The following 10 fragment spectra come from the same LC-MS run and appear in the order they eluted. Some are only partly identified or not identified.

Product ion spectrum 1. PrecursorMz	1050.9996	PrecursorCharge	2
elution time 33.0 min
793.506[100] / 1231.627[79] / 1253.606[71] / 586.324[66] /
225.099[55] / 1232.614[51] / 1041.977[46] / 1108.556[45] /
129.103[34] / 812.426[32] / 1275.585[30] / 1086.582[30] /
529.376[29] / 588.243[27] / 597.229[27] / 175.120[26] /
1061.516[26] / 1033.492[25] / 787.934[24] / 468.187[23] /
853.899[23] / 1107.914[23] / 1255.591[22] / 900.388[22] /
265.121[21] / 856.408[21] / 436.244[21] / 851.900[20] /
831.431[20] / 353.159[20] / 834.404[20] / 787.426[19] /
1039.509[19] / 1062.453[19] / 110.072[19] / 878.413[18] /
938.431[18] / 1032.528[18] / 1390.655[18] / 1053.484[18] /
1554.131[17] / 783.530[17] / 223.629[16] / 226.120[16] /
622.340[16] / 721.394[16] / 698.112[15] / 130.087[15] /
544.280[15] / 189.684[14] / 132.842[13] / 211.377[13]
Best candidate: SHQDEISQHSFRPDSTTK at M+1 (90%)
Modifications: none; Molecular formula: C87H134N28O33; Species: Candida albicans; Neutral mass: 2099.985 Da (M+1 peak)
Peak identities: b2 225.099, precursor-NH3 2+ 1041.977, y1-H2O 129.103, b5 597.229, b4 468.187, y4 436.244, b3 353.159, b9 1062.453, immonium H 110.072, y12 1390.655, y1-NH3 130.087

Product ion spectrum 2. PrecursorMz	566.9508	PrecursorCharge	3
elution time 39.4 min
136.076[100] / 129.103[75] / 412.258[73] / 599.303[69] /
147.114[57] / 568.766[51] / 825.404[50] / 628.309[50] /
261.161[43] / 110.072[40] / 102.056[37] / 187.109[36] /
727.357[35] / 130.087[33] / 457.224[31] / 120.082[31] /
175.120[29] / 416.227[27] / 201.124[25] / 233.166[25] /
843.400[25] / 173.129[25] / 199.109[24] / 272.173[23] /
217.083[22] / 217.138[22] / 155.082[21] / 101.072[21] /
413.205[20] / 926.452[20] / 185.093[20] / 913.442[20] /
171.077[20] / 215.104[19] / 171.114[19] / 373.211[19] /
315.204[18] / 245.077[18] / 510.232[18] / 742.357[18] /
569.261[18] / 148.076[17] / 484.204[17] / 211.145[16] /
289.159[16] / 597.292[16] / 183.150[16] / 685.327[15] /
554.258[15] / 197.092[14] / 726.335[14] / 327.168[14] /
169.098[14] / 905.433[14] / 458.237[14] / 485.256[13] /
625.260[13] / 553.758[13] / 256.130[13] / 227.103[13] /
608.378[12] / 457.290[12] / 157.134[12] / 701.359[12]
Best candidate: LSPSAAASSAQGAPMSHK at M+1 (70%)
Neutral mass: 1697.831 Da (M+1 peak)
Peak identities: y1-H2O 129.103, y5 599.303, y1 147.114, b10-H2O 825.404, immonium H 110.072, y7 727.357, y1-NH3 130.087, b2 201.124, a2 173.129, immonium Q 101.072, y9 926.452, internal PSAA 327.168, internal PSA 256.130

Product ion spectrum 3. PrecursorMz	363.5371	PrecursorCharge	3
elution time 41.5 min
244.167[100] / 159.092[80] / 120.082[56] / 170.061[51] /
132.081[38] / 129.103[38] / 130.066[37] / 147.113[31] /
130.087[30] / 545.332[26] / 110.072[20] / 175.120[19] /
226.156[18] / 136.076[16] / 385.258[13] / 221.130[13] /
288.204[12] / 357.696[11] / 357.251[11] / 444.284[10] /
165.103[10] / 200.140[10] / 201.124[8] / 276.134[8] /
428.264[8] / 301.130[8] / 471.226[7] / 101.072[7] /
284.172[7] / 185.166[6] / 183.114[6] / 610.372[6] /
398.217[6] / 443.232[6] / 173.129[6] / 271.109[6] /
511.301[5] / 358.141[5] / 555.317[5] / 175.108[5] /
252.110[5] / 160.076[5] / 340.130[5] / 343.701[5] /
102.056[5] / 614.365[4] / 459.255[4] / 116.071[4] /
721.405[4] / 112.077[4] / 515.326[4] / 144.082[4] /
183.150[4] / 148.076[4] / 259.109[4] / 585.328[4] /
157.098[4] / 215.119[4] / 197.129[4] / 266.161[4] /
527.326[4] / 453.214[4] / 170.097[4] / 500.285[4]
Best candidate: TTFQVLNHK at M+1 (85%)
Modifications: none; Molecular formula: C49H78N14O14; Species: Candida albicans; Neutral mass: 1087.589 Da (M+1 peak)
Peak identities: immonium F 120.082, y1-H2O 129.103, y1 147.113, y1-NH3 130.087, immonium H 110.072, immonium Q 101.072, y2 284.172, y5 610.372, y3 398.217, y4 511.301, a2 175.108, y6-NH3 721.405, y2-H2O 266.161

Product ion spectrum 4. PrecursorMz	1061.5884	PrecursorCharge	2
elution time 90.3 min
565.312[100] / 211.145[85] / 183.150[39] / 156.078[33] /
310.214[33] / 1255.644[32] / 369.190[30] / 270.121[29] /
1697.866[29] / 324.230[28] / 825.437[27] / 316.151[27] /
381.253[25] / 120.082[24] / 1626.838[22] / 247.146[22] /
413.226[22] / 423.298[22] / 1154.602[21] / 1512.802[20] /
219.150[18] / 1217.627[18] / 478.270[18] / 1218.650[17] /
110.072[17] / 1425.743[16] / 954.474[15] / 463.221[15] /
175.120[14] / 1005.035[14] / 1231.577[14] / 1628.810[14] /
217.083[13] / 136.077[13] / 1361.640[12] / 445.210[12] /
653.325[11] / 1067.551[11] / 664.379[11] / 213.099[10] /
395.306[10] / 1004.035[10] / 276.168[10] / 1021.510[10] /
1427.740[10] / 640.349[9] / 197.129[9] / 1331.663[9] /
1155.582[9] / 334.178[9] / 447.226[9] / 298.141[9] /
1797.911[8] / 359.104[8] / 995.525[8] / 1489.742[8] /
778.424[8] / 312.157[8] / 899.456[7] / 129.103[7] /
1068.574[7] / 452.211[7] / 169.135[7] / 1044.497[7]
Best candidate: IPIVANSGLTSLEGQNIHTR at M+2 (95%)
Modifications: none; Molecular formula: C91H154N28O30; Neutral mass: 2121.162 Da (M+2 peak)
Peak identities: b2 211.145, a2 183.150, internal PIV 310.214, y11 1255.644, y16 1697.866, b3 324.230, y7 825.437, internal PIVA 381.253, y15 1626.838, y3 413.226, b4 423.298, y10 1154.602, y14 1512.802, immonium H 110.072, y13 1425.743, y8 954.474, y1 175.120, y9 1067.551, a4 395.306, y19 2+ 1004.035, y2 276.168, y5 640.349, y19-NH3 2+ 995.525

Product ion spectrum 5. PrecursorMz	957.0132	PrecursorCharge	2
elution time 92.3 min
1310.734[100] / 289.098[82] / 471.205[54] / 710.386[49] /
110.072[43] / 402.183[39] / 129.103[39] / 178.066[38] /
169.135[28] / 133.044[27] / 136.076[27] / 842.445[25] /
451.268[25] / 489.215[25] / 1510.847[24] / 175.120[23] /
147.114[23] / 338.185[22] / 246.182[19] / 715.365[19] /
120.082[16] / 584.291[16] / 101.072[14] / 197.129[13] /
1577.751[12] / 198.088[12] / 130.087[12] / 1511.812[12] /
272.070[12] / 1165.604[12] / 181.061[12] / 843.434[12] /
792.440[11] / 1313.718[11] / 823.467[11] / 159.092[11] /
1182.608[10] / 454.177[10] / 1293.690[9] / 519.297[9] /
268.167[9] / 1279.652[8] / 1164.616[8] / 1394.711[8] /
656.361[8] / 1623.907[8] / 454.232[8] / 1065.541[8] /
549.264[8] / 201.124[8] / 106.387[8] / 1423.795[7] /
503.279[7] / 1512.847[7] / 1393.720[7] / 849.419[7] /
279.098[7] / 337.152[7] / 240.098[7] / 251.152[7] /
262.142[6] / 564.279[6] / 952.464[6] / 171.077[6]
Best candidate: C(cam)QLSIPVVRPQDC(cam)LVK at M+1 (90%)
Modifications: carbamidomethylation on C1 and carbamidomethylation on C13; Molecular formula: C82H142N24O24S2; Species: Candida albicans; Neutral mass: 1912.012 Da (M+1 peak)
Peak identities: y11 1310.734, b2 289.098, b4-H2O 471.205, b3 402.183, y1-H2O 129.103, internal PV-CO 169.135, a1 133.044, b4 489.215, y13 1510.847, y1 147.114, y2 246.182, b5-H2O 584.291, immonium Q 101.072, internal PV 197.129, y1-NH3 130.087, b2-NH3 272.070, y11-NH3 1293.690, y4 519.297, internal LS 201.124, y12 1423.795, b12 1393.720

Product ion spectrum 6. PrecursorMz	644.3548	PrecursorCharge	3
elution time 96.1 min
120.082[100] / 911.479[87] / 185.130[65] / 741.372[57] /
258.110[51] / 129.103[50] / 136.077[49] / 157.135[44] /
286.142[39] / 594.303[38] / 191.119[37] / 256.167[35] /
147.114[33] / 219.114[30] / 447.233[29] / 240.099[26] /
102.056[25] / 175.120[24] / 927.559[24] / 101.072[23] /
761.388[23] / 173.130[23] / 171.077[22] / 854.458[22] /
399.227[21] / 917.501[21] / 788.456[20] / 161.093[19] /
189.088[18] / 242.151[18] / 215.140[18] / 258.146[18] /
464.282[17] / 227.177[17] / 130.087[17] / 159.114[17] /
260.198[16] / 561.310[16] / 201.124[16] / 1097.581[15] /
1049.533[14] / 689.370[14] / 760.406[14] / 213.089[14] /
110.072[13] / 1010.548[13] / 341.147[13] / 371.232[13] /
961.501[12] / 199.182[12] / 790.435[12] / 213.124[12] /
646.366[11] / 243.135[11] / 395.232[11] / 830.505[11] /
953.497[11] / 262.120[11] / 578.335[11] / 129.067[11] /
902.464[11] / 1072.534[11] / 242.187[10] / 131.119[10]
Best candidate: KLDGFQAENPDQLTILK at M+1 (90%)
Modifications: none; Molecular formula: C86H140N22O28; Species: Candida albicans; Neutral mass: 1930.043 Da (M+1 peak)
Peak identities: immonium F 120.082, y1-H2O 129.103, y1 147.114, immonium E 102.056, y8 927.559, immonium Q 101.072, y8 2+ 464.282, y1-NH3 130.087, y2 260.198, b5 561.310, b6 689.370, b7 760.406, y7 830.505, b2 242.187

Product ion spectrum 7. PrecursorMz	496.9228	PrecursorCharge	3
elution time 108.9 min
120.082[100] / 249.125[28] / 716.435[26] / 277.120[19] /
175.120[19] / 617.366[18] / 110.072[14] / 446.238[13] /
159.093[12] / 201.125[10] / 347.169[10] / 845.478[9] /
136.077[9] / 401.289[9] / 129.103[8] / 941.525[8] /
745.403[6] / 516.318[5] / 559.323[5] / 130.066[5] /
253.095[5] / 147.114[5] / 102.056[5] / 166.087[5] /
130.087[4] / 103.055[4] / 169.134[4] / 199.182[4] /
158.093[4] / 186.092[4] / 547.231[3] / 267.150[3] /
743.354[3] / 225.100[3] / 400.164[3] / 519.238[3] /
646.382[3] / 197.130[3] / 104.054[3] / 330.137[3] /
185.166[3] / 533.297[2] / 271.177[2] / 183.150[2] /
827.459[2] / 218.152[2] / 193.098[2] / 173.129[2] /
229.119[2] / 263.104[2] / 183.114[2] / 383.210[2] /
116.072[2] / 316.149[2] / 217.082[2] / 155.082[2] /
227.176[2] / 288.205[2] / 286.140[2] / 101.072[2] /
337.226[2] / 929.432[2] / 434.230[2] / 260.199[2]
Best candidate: FFDHPVWLVGDR at M+1 (99%)
Modifications: none; Molecular formula: C72H98N18O17; Species: Candida albicans; Neutral mass: 1487.747 Da (M+1 peak)
Peak identities: immonium F 120.082, y1 175.120, immonium H 110.072, y4 446.238, immonium W 159.093, y3 347.169, y8 941.525, y6 745.403, y5 559.323, internal DH 253.095, internal PV-CO 169.134, y1-NH3 158.093, b4 547.231, a2 267.150, b6 743.354, internal DH-CO 225.100, internal FDH 400.164, a4 519.238, internal PV 197.130, internal FD 263.104, internal PVW 383.210, b7 929.432

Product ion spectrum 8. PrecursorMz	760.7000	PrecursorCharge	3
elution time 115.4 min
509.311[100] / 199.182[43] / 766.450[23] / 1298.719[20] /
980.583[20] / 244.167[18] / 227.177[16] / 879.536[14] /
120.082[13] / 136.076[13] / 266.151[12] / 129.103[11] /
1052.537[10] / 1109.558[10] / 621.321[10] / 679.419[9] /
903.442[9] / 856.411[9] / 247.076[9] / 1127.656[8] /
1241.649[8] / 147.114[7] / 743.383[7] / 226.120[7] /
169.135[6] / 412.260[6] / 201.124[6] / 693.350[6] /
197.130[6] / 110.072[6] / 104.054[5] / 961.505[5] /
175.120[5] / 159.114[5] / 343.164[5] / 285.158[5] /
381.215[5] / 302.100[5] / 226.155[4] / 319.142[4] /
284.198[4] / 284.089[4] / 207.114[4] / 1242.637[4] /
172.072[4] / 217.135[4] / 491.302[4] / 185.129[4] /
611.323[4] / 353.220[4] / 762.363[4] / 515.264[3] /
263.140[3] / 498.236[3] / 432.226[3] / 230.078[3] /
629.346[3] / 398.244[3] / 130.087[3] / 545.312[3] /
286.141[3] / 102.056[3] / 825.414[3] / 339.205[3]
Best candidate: MDIGVDYPFPQLPEKDVC(cam)R at M+1 (45%)
Neutral mass: 2279.078 Da (M+1 peak)
Peak identities: immonium F 120.082, immonium Y 136.076, y10 2+ 621.321, y7 903.442, b2 247.076, y10 1241.649, y12 2+ 743.383, immonium M 104.054, y1 175.120, b5-H2O 498.236, immonium E 102.056

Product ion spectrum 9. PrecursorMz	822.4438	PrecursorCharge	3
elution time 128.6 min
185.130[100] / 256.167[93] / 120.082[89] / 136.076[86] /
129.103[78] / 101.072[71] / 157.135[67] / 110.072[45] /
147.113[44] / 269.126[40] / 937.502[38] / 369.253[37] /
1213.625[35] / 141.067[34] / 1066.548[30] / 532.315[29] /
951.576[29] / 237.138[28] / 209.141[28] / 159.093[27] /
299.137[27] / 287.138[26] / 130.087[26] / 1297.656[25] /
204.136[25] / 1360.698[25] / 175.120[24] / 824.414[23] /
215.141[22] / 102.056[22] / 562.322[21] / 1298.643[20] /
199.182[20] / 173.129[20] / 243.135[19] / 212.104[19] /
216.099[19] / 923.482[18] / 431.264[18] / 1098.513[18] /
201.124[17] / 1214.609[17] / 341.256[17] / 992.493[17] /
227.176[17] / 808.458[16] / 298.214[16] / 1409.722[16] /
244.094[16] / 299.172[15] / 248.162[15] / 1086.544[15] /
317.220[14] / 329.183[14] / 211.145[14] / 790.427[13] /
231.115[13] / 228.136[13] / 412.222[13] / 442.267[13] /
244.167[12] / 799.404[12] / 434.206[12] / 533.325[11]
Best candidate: LAALIAEKLEDPNYDYLTNLGK at M+1 (90%); LAALIAEKLEDPN(deam)YDYLTNLGK (5%)
Either deamidation, or the instrument picked a heavier isotope.
Modifications: none; Molecular formula: C112H178N26O36; Species: Candida albicans; Neutral mass: 2464.310 Da (M+1 peak)
Peak identities, assuming the first: b2 185.130, b3 256.167, immonium Y 136.076, y1-H2O 129.103, a2 157.135, y1 147.113, b4 369.253, y5 532.315, y1-NH3 130.087, y11 1297.656, y2 204.136, immonium E 102.056, y8 923.482, y4 431.264, a4 341.256, y7 808.458, internal ALI 298.214, y9 1086.544, y3 317.220, internal AEK 329.183, internal IAEK 442.267

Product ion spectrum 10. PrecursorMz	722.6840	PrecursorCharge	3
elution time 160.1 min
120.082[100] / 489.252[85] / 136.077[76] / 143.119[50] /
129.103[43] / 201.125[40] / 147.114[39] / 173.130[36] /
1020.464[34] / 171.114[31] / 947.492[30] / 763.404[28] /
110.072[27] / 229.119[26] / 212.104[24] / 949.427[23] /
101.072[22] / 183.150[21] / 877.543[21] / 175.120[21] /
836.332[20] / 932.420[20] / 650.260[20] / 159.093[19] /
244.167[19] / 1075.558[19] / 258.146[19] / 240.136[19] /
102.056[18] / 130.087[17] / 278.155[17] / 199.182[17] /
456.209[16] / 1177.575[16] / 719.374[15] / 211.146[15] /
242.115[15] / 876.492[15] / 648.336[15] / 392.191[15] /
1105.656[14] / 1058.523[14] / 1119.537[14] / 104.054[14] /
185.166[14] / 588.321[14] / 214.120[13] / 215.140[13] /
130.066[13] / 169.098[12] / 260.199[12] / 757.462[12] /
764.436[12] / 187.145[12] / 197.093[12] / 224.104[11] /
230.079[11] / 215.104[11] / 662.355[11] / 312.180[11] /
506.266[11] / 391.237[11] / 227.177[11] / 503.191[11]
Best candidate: DYSHFWLAVLDNDVPNMK at M+2 (99%)
Modifications: none; Molecular formula: C99H142N24O29S; Species: Candida albicans; Neutral mass: 2165.030 Da (M+2 peak)
Peak identities: immonium F 120.082, y4 489.252, immonium Y 136.077, y1-H2O 129.103, y1 147.114, b8 1020.464, immonium H 110.072, b7 949.427, y8 932.420, b5 650.260, immonium W 159.093, y1-NH3 130.087, y2 278.155, b9 1119.537, immonium M 104.054, y5 588.321, b4 503.191

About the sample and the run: The sample was obtained from Candida albicans. Sample conditions: material: isolated mitochondria; extract: FASP trypsin digest. Enzyme: trypsin. Tandem mass spectra were obtained on LTQ Orbitrap Elite by means of HCD fragmentation.